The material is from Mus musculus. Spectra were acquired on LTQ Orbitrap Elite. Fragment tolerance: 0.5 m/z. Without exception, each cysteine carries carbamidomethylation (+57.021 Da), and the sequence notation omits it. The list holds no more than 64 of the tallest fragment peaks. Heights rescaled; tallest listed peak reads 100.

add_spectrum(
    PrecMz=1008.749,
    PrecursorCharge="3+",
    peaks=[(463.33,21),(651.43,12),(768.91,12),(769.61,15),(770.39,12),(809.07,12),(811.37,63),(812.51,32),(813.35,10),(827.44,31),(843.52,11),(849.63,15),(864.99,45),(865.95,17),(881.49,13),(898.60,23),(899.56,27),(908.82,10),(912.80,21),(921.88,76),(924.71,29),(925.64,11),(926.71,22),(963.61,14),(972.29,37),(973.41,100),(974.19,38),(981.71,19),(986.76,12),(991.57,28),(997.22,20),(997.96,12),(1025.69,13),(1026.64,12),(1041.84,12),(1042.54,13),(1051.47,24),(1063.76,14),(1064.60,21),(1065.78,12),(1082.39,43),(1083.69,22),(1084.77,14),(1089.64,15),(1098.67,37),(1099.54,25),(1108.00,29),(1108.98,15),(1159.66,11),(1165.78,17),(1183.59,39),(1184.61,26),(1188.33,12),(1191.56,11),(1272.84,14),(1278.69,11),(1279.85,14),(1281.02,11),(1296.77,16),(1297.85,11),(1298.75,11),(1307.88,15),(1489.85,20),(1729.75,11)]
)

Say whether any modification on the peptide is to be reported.
No modification to report.

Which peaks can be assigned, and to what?
463.33 -> y4, 651.43 -> y6, 769.61 -> y14 2+, 811.37 -> y7, 812.51 -> y7 isotope, 849.63 -> y15 2+, 864.99 -> b14 2+, 881.49 -> b7-H2O, 899.56 -> b7, 924.71 -> y8, 925.64 -> y8 isotope, 972.29 -> b16 2+, 991.57 -> b17-H2O 2+, 1025.69 -> y9, 1063.76 -> y19 2+, 1064.60 -> y10-H2O, 1065.78 -> y10-H2O isotope, 1082.39 -> y10, 1083.69 -> b9, 1084.77 -> b9 isotope, 1098.67 -> b19-H2O 2+, 1183.59 -> y11, 1184.61 -> y11 isotope, 1272.84 -> b22-H2O 2+, 1278.69 -> y12-H2O, 1296.77 -> y12, 1297.85 -> y12 isotope

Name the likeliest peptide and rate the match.
DNHCWGESPEDCQILTGTICTSGCAR
ID confidence: 0.99

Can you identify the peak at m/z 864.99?
It is b14 2+ at m/z 864.99: the first 14 residues (DNHCWGESPEDCQI), charge 2+.

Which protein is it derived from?
Receptor tyrosine-protein kinase erbB-2 (Erbb2, P70424), residues 202 to 227.

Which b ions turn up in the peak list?
b7, b9, b14 and b16.